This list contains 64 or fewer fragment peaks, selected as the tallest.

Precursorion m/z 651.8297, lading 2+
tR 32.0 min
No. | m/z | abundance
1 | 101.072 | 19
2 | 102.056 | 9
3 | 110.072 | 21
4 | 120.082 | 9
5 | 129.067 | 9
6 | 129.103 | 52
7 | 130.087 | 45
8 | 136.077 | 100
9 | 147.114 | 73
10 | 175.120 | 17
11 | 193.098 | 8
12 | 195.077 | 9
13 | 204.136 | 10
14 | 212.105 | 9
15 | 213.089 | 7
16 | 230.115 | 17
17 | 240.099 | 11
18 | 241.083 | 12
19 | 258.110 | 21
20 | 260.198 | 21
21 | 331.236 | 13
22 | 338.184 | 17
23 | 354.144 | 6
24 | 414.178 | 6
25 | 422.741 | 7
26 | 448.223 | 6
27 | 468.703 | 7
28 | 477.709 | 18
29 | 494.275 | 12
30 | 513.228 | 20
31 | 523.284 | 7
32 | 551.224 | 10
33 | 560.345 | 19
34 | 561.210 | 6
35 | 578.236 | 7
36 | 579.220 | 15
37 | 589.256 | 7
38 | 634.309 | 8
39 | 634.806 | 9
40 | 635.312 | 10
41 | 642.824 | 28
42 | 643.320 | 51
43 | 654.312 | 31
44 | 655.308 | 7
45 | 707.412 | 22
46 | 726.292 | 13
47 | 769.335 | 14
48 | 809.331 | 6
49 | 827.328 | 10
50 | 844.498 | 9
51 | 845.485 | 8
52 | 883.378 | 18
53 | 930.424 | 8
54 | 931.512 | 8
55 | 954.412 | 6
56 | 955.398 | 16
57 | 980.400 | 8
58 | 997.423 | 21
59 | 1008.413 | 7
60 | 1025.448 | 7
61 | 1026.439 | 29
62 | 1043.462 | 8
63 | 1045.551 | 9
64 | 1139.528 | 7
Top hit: QENSHFTQAIK
Assignment confidence: firm
Modifications: none
Molecular formula: C56H87N17O19
Precursor mass error: +6.5 ppm
Intensity explained: 61%
Backbone bonds with an ion: 8 of 10
From protein: Transmembrane protein (CAALFM_C500100CA, A0A1D8PMU2)
Residues: 161-171
Species: Candida albicans
Fragment matches: 147.114 (y1); 260.198 (y2); 331.236 (y3); 560.345 (y5); 707.412 (y6); 422.741 (y7++); 931.512 (y8); 1045.551 (y9); 523.284 (y9++); 258.110 (b2); 1043.462 (b9); 129.103 (y1-H2O); 130.087 (y1-NH3); 240.099 (b2-H2O); 241.083 (b2-NH3); 354.144 (b3-H2O); 578.236 (b5-H2O); 579.220 (b5-NH3); 726.292 (b6-NH3); 954.412 (b8-H2O); 955.398 (b8-NH3); 477.709 (b8-H2O++); 1025.448 (b9-H2O); 1026.439 (b9-NH3); 513.228 (b9-H2O++); 1139.528 (b10-NH3); 101.072 (a1); 230.115 (a2); 642.824 (precursor-H2O++); 643.320 (precursor-NH3++); 448.223 (internal-FTQA); 102.056 (immonium E); 110.072 (immonium H); 120.082 (immonium F)
Likely interfering peptide: SGYNNDC(cam)GVYR, charge 2, m/z 652.77; its peaks: 175.120 (y1); 338.184 (y2); 494.275 (y4); 769.335 (y6); 883.378 (y7); 997.423 (y8)

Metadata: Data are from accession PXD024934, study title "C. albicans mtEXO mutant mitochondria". The sample originates from Candida albicans. The sample: material: isolated mitochondria; extract: FASP trypsin digest. Enzyme: trypsin. Instrument used: LTQ Orbitrap Elite. Fragmentation used: HCD.